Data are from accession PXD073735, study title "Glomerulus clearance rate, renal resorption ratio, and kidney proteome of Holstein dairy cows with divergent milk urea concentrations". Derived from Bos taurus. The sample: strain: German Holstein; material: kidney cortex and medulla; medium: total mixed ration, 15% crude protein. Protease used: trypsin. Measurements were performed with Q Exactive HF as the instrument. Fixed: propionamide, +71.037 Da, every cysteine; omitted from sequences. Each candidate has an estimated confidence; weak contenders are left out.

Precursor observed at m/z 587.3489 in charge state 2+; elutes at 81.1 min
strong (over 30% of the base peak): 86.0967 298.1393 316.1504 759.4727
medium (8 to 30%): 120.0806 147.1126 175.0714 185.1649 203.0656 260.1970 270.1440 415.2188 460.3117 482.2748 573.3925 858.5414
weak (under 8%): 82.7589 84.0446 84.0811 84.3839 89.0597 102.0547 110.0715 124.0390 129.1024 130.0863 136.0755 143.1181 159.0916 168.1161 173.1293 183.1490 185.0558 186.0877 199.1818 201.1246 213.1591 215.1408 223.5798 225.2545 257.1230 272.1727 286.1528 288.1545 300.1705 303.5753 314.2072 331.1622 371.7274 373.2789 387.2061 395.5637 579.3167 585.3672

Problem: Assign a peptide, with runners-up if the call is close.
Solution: DSLVWLSLIK, very strong

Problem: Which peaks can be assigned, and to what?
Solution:
147.1126,y1 +K
260.1970,y2 +I
373.2789,y3 +L
460.3117,y4 +S
573.3925,y5 +L
759.4727,y6 +W
858.5414,y7 +V
203.0656,b2 +DS
316.1504,b3 +L
415.2188,b4 +V
129.1024,y1-18
130.0863,y1-17
371.7274,y6-17^2
185.0558,b2-18
298.1393,b3-18
175.0714,a2
288.1545,a3
173.1293,internal SL-28
185.1649,internal LV-28
201.1246,internal SL
213.1591,internal LV
272.1727,internal WL-28
286.1528,internal VW
300.1705,internal WL
314.2072,internal LSL
84.0811,immonium K-17
86.0967,immonium L/I
159.0916,immonium W

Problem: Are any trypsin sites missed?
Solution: Zero missed sites.

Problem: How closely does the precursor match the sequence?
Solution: The calculated m/z comes out at 587.3475, for an error of +2.3 ppm.

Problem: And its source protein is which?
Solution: Deoxyribose-phosphate aldolase (DERA, Q3T0V9), residues 264 to 273.

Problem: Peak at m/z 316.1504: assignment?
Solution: m/z 316.1504 = b3; the first 3 residues (DSL), charge 1+.